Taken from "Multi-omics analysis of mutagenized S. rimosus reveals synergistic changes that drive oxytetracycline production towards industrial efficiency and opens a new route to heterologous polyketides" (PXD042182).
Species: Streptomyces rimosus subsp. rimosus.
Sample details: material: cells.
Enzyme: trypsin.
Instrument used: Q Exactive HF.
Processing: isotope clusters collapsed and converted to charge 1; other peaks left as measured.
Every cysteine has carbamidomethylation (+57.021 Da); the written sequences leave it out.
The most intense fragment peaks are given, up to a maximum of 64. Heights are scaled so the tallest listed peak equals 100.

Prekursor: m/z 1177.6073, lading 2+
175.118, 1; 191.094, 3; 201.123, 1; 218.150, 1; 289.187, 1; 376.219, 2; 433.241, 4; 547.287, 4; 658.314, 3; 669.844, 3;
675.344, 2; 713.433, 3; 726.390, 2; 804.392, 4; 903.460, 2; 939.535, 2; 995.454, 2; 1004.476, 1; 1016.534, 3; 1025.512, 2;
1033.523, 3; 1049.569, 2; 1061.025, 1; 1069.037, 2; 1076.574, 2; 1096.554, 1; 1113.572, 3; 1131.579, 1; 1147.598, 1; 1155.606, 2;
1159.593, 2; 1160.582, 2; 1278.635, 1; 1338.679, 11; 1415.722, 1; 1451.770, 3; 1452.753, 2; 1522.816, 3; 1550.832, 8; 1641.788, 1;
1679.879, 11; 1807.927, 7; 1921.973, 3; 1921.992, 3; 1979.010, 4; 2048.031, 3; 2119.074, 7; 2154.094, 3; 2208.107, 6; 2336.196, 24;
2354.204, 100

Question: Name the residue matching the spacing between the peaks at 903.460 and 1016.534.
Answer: It works out to 113.074, which fits leucine or isoleucine (L/I) (residue mass 113.084).

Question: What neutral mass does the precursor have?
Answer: The m/z less the proton mass (1.00728), all multiplied by 2, is 2353.200 Da.

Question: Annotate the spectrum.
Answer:
201.123  b2
218.150  y2
289.187  y3
376.219  y4
433.241  y5
547.287  y6
658.314  y7-NH3
669.844  b12(2+)
675.344  y7
713.433  b7
726.390  b13(2+)
804.392  y8
903.460  y9
939.535  b9
1016.534  y10
1033.523  b19(2+)
1069.037  b20(2+)
1076.574  b10
1131.579  y11
1278.635  y12
1338.679  b12
1451.770  b13
1550.832  b14
1641.788  y15
1679.879  b15
1807.927  b16
1921.973  b17
1979.010  b18
2048.031  b19-H2O
2119.074  b20-H2O
2154.094  y20
2208.107  b21
2354.204  prec

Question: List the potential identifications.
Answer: {"TVTVGVRPEHFDIVEQNGSAAK": "very high"}

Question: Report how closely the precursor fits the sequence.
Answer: The calculated value is m/z 1177.6086, and the resulting error is -1.1 ppm.

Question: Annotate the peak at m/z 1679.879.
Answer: m/z 1679.879 is assigned as b15, that is, the first 15 residues (TVTVGVRPEHFDIVE), charge 1+.

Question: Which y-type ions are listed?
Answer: y2, y3, y4, y5, y6, y7, y8, y9, y10, y11, y12, y15 and y20.

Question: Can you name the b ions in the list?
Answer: b2, b7, b9, b10, b12, b13, b14, b15, b16, b17, b18, b19, b20 and b21.